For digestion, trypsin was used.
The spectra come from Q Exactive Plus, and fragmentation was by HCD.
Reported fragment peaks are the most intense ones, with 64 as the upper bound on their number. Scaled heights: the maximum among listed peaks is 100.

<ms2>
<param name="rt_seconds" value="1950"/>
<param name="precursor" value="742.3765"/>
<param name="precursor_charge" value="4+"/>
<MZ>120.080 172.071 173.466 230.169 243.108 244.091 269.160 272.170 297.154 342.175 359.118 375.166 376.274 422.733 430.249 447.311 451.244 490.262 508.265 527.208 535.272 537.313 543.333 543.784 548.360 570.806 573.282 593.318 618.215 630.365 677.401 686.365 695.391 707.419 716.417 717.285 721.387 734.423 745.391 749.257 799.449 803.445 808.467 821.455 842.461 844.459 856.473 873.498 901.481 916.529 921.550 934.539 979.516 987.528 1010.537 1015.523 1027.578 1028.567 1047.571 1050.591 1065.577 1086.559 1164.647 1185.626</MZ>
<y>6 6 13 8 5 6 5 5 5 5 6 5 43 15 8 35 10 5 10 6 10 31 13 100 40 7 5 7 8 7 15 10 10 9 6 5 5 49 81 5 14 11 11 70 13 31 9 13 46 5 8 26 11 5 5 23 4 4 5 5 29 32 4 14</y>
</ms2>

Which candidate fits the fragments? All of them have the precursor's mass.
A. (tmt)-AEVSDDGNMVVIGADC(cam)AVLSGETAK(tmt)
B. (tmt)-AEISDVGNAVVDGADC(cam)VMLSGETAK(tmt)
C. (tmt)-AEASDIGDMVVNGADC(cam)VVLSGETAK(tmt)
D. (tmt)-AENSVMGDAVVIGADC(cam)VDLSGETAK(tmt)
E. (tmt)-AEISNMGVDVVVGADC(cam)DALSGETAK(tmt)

Chosen: B ((tmt)-AEISDVGNAVVDGADC(cam)VMLSGETAK(tmt)). b and y ions that find a matching peak: 8 for A, 18 for B, 8 for C, 8 for D and 10 for E.

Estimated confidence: near certain, 99%
Peak annotations:
- int(GN), 172.071
- tag ion, 230.169
- int(GNA), 243.108
- int(DGA), 244.091
- int(VGNA), 342.175
- int(DGAD), 359.118
- y1, 376.274
- b2, 430.249
- y2, 447.311
- b3, 543.333
- y3, 548.360
- b4, 630.365
- y4, 677.401
- y5-H2O, 716.417
- y5, 734.423
- b5, 745.391
- y6-H2O, 803.445
- y6, 821.455
- b6, 844.459
- b7, 901.481
- y7-H2O, 916.529
- y7, 934.539
- a8, 987.528
- b8, 1015.523
- y8-H2O, 1047.571
- y8, 1065.577
- b9, 1086.559
- y9, 1164.647
- b10, 1185.626